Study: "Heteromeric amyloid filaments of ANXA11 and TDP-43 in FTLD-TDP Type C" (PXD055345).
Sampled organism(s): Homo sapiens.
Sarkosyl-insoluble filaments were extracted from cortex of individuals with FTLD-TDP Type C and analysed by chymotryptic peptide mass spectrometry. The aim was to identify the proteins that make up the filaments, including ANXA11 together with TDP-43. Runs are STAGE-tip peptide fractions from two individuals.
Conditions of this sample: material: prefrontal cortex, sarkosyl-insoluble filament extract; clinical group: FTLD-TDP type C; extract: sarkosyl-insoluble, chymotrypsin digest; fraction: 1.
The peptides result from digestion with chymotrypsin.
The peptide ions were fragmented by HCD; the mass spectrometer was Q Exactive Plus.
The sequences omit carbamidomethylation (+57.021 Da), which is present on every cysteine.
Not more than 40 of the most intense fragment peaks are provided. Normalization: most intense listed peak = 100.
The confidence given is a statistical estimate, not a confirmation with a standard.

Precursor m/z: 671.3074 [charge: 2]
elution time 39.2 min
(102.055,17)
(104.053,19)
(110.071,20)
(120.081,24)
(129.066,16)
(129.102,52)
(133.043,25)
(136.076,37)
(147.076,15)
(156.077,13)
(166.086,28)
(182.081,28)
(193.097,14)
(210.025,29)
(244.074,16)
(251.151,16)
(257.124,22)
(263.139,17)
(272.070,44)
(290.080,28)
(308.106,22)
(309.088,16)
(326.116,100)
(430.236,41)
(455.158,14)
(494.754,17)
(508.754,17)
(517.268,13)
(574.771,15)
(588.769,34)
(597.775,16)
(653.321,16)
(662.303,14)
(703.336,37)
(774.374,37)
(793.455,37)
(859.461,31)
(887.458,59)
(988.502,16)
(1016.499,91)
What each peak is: 326.116 y2, 1016.499 b9, 887.458 b8, 272.070 int(EC-H2O), 703.336 b6, 774.374 b7, 588.769 b10++, 859.461 a8, 166.086 y1, 290.080 int(EC), 133.043 immonium C(cam), 120.081 immonium F, 308.106 y2-H2O, 102.055 immonium E, 508.754 b9++, 988.502 a9, 147.076 a2, 662.303 p-H2O++, 455.158 y3
Peptide call: SSREKDAIECF
Confidence in the match: confident, 99%
Other possibilities: n/a
Modifications: only the fixed ones
Formula: C55H88N16O21S
Theoretical neutral mass: 1340.6031 Da
Share of listed intensity explained: 58%
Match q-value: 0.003
Source protein: Alpha/beta hydrolase domain-containing protein 17B (ABHD17B, Q5VST6)
Residues: 59-69
Order not shown by the fragments: S1-D6